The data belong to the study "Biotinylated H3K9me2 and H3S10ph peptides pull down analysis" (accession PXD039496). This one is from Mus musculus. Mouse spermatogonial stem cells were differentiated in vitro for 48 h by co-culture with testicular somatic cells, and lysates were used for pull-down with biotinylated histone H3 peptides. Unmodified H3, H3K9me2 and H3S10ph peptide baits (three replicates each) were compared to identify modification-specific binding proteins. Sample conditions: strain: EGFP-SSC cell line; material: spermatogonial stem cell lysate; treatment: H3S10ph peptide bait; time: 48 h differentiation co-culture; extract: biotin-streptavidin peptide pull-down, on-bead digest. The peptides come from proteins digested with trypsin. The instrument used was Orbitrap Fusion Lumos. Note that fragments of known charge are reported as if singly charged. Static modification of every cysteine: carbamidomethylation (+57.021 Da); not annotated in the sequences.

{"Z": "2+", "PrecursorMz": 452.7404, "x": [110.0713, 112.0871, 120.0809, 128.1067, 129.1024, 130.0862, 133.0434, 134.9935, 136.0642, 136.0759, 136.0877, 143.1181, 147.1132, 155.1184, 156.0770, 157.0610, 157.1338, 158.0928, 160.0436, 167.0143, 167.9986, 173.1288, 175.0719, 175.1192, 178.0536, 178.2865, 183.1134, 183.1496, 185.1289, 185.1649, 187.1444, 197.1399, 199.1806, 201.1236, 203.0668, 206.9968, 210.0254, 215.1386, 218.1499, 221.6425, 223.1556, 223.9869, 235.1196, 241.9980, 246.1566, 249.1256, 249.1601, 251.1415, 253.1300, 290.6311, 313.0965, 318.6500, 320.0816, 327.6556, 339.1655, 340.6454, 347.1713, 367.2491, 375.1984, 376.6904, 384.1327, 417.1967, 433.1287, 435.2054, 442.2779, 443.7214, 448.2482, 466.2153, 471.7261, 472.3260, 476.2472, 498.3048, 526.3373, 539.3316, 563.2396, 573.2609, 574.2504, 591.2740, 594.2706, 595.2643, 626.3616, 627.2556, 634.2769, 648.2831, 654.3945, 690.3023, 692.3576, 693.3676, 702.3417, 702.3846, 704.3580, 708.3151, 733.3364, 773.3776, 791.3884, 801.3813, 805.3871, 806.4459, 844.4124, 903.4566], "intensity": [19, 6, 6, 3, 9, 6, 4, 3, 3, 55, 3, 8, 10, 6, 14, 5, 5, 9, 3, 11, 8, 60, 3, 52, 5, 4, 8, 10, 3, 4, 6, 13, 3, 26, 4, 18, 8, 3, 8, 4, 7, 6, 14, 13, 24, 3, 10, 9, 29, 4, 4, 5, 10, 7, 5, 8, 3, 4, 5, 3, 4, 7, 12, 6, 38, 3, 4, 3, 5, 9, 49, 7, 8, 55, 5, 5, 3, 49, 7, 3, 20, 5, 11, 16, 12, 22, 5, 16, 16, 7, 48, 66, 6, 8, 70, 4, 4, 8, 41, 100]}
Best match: LSLDTEAR 99%
Chemical formula: C37H65N11O15; Theoretical neutral mass: 903.4662 Da; Cleavages seen: 7 of 7; Organism: Mus musculus
Peak identities:
175.1192 y1
246.1566 y2
375.1984 y3
476.2472 y4
591.2740 y5
704.3580 y6
791.3884 y7
201.1236 b2
158.0928 y1-NH3
573.2609 y5-H2O
574.2504 y5-NH3
773.3776 y7-H2O
183.1134 b2-H2O
173.1288 a2
417.1967 internal SLDT
112.0871 imm(R-NH3)